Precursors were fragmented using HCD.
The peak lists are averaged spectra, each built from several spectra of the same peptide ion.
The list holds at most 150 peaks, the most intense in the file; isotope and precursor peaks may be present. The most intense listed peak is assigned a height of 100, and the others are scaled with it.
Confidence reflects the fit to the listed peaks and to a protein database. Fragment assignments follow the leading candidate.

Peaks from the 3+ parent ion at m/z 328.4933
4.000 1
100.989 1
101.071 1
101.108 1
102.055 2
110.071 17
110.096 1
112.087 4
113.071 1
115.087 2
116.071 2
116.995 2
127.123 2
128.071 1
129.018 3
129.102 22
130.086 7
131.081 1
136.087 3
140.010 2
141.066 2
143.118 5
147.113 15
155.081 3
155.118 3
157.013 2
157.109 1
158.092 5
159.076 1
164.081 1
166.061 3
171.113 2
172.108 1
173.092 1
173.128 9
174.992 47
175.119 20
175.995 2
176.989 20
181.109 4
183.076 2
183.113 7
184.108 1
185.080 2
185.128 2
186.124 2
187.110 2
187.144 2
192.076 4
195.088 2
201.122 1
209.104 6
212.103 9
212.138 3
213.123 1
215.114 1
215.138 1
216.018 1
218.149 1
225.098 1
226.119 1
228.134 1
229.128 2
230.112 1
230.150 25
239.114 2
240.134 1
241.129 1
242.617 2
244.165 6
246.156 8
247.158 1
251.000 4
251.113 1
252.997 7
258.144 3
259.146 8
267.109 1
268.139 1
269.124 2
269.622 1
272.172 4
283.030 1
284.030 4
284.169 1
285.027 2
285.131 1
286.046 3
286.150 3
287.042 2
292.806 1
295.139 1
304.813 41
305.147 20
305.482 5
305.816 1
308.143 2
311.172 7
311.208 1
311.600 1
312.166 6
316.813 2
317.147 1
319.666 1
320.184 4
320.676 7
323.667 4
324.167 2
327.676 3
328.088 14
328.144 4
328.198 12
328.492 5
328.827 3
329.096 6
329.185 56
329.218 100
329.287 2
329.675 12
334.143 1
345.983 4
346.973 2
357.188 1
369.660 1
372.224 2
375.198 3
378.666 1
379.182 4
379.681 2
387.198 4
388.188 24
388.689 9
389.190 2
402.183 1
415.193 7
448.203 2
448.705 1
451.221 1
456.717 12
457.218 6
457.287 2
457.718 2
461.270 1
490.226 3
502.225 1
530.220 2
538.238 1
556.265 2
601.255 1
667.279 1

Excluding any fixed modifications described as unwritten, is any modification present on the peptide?
Modifications to report: none.

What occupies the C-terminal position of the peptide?
The residue is arginine (R).

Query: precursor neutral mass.
Mass (neutral) 982.458 Da, computed as (m/z − 1.00728) × 3.

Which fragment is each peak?
102.055 [immonium E]; 110.071 [immonium H]; 112.087 [immonium R-NH3]; 157.109 [y1-H2O]; 158.092 [y1-NH3]; 175.119 [y1]; 181.109 [a2]; 209.104 [b2]; 229.128 [y2-NH3]; 239.114 [b4-NH3++]; 246.156 [y2]; 247.158 [y2 iso1]; 304.813 [y7+++]; 305.147 [y7+++ iso1]; 305.482 [y7+++ iso2]; 305.816 [y7+++ iso3]; 323.667 [y5++]; 324.167 [y5++ iso1]; 328.492 [prec+++]; 328.827 [prec+++ iso1]; 357.188 [y3-H2O]; 369.660 [b6++]; 375.198 [y3]; 379.182 [y6-H2O++]; 379.681 [y6-H2O++ iso1]; 388.188 [y6++]; 388.689 [y6++ iso1]; 389.190 [y6++ iso2]; 448.203 [y7-NH3++]; 448.705 [y7-NH3++ iso1]; 456.717 [y7++]; 457.218 [y7++ iso1]; 457.718 [y7++ iso2]; 490.226 [y4]; 530.220 [internal ERDE]; 538.238 [internal HERD]

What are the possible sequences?
AHERDEAR
Probability correct: 0.99